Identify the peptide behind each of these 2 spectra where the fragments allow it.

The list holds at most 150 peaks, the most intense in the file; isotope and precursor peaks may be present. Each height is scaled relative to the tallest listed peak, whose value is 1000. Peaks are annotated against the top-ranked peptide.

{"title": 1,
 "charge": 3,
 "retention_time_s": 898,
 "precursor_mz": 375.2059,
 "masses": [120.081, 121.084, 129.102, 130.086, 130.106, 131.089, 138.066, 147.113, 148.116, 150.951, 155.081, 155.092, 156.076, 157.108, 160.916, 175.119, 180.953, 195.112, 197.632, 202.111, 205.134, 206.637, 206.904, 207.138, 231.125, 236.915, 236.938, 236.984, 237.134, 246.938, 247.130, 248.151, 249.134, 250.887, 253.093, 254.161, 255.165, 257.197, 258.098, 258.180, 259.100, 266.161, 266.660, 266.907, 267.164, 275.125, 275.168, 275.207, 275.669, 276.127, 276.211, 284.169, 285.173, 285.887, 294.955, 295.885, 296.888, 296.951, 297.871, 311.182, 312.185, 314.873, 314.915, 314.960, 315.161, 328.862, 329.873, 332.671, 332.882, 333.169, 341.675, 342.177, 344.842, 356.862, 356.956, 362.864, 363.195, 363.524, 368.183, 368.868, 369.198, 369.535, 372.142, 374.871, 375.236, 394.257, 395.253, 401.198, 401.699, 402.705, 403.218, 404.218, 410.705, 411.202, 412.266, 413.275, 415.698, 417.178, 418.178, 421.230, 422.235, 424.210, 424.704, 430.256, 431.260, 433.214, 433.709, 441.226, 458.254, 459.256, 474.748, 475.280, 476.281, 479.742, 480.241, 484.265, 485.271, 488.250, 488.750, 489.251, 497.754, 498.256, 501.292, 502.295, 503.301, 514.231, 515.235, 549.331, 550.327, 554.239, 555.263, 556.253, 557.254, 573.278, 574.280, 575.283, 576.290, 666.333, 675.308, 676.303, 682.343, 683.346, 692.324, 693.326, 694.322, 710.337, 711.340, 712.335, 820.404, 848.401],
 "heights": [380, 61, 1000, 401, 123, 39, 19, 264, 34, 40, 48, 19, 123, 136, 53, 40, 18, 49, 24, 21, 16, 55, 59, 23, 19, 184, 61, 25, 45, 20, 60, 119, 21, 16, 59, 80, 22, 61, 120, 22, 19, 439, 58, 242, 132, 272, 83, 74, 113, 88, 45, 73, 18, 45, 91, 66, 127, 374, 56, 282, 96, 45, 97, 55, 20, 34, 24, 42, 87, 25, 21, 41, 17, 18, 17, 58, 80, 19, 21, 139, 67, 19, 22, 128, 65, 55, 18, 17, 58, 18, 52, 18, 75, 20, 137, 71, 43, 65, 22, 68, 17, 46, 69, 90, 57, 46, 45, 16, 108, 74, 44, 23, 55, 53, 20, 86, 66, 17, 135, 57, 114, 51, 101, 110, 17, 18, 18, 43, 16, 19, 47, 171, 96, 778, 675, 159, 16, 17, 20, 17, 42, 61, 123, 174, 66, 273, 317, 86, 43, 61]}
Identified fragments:
147.113: y1+ +K
275.207: y2+ +K
412.266: y3+ +H
206.637: y3++
549.331: y4+ +H
275.168: y4++
254.161: b2+ +RP
311.182: b3+ +G
458.254: b4+ +F
573.278: b5+ +D
710.337: b6+ +H
488.250: b8++ +HK
129.102: y1-H2O+
130.086: y1-NH3+
257.197: y2-H2O+
258.180: y2-NH3+
394.257: y3-H2O+
237.134: b2-NH3+
441.226: b4-NH3+
555.263: b5-H2O+
556.253: b5-NH3+
692.324: b6-H2O+
430.256: a4+
682.343: a6+
403.218: int HHK
417.178: int PGFD
554.239: int PGFDH
120.081: imm. F
121.084: imm. F iso1
130.106: y1-H2O+ iso1
131.089: y1-NH3+ iso1
148.116: y1+ iso1
207.138: y3++ iso1
255.165: b2+ iso1
275.669: y4++ iso1
312.185: b3+ iso1
404.218: int HHK iso1
418.178: int PGFD iso1
488.750: b8++ iso1
489.251: b8++ iso2
557.254: b5-NH3+ iso1
574.280: b5+ iso1
575.283: b5+ iso2
576.290: b5+ iso3
683.346: a6+ iso1
693.326: b6-H2O+ iso1
711.340: b6+ iso1
First choice: RPGFDHHKK as its M+2 isotope (very strong)
Intensity explained: 52%

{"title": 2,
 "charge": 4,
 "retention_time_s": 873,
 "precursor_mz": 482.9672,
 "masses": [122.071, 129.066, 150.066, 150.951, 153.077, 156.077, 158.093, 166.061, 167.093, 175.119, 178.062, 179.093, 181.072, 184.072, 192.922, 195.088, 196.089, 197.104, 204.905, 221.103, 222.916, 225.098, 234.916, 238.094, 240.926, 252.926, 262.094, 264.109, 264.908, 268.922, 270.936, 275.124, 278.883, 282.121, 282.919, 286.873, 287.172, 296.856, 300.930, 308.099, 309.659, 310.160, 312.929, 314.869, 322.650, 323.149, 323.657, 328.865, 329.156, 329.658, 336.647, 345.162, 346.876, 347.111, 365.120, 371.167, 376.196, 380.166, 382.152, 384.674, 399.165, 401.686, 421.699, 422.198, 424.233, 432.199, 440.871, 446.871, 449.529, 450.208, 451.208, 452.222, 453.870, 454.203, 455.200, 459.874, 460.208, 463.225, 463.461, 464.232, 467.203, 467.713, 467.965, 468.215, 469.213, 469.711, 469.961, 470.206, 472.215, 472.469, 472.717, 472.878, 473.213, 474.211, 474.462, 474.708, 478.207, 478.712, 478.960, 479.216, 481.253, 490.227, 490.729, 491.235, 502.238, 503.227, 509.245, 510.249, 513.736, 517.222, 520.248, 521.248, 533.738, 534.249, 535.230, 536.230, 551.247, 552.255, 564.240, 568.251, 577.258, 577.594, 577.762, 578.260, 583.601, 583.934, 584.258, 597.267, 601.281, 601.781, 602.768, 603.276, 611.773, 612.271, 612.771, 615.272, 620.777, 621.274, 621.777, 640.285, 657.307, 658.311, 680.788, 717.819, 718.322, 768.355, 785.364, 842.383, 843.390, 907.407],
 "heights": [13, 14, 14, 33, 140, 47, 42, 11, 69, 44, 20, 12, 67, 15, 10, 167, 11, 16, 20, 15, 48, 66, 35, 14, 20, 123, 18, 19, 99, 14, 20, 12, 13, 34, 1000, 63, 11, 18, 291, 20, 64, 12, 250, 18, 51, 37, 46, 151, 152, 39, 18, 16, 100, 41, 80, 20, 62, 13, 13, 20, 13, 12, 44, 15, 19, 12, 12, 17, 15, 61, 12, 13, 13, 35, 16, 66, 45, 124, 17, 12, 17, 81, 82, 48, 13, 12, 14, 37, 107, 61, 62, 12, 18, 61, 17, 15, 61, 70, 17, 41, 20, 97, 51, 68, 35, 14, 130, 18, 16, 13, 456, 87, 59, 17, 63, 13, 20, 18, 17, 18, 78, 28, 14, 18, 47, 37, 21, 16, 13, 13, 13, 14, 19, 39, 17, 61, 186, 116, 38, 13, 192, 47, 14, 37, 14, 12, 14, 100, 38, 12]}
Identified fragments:
175.119: y1+ +R
376.196: y4+ +GSG
463.225: y5+ +S
520.248: y6+ +G
657.307: y7+ +H
329.156: y7++
785.364: y8+ +Q
842.383: y9+ +G
421.699: y9++
490.227: y10++ +H
533.738: y11++ +S
577.258: y12++ +S
620.777: y13++ +S
459.874: y14+++ +H
717.819: y15++ +G
583.601: y19+++
181.072: b1+ +(+43.01)-H
238.094: b2+ +G
382.152: b4+ +SG
345.162: b7++ +LGH
432.199: b9++ +SS
158.093: y1-NH3+
502.238: y6-H2O+
503.227: y6-NH3+
640.285: y7-NH3+
384.674: y8-NH3++
568.251: y12-H2O++
611.773: y13-H2O++
612.271: y13-NH3++
680.788: y14-NH3++
534.249: b6-H2O+
535.230: b11-H2O++
153.077: a1+
478.712: precursor-NH3++++
264.109: int GHS-H2O
282.121: int GHS
323.149: int HGQ
380.166: int GQHG
399.165: int HSSS
460.208: int HGQH
329.658: y7++ iso1
422.198: y9++ iso1
464.232: y5+ iso1
478.960: precursor-NH3++++ iso1
490.729: y10++ iso1
521.248: y6+ iso1
577.762: y12++ iso1
578.260: y12++ iso2
583.934: y19+++ iso1
612.771: y13-NH3++ iso1
621.274: y13++ iso1
621.777: y13++ iso2
658.311: y7+ iso1
718.322: y15++ iso1
843.390: y9+ iso1
First choice: (+43.01)-HGSGLGHSSSHGQHGSGSGR (weak)

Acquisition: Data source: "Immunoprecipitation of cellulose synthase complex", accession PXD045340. Species of origin: Arabidopsis thaliana. Sample details: material: seedlings; genotype: expressing LTi6b-GFP; treatment: control bait LTi6b-GFP; time: 10 days old; extract: GFP-Trap immunoprecipitation, on-bead trypsin digest. Proteins were proteolysed with trypsin. The instrument in this experiment was Q Exactive; ions were fragmented by HCD.